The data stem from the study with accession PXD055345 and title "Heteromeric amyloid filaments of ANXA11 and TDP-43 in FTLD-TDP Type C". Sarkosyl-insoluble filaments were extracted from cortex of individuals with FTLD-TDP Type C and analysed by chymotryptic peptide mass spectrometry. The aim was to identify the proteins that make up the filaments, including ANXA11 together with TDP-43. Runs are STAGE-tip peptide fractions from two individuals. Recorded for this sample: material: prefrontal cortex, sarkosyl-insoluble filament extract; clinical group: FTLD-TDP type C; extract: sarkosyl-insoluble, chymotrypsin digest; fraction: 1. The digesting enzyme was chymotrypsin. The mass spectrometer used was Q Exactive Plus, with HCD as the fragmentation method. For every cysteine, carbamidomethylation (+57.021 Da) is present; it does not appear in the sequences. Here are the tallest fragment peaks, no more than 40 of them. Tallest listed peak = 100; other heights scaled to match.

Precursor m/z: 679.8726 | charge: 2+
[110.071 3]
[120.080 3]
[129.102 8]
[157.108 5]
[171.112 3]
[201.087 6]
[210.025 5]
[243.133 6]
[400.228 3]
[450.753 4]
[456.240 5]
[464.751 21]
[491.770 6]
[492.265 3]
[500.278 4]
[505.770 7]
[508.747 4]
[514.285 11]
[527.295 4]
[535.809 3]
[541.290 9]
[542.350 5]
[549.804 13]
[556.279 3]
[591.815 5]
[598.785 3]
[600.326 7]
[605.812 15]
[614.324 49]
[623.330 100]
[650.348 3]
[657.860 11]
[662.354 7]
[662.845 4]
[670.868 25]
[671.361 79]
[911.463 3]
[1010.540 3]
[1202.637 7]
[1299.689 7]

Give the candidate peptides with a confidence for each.
RTKREQEVAEL
P(correct): 99%

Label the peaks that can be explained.
171.112 -> internal-VA, 201.087 -> internal-AE, 243.133 -> y2-H2O, 400.228 -> b6++, 456.240 -> b7-NH3++, 464.751 -> b7++, 505.770 -> b8-NH3++, 514.285 -> b8++, 541.290 -> b9-NH3++, 542.350 -> b4, 549.804 -> b9++, 605.812 -> b10-NH3++, 614.324 -> b10++, 670.868 -> parent-H2O++, 671.361 -> parent-NH3++, 911.463 -> b7-NH3, 1010.540 -> b8-NH3, 1202.637 -> y10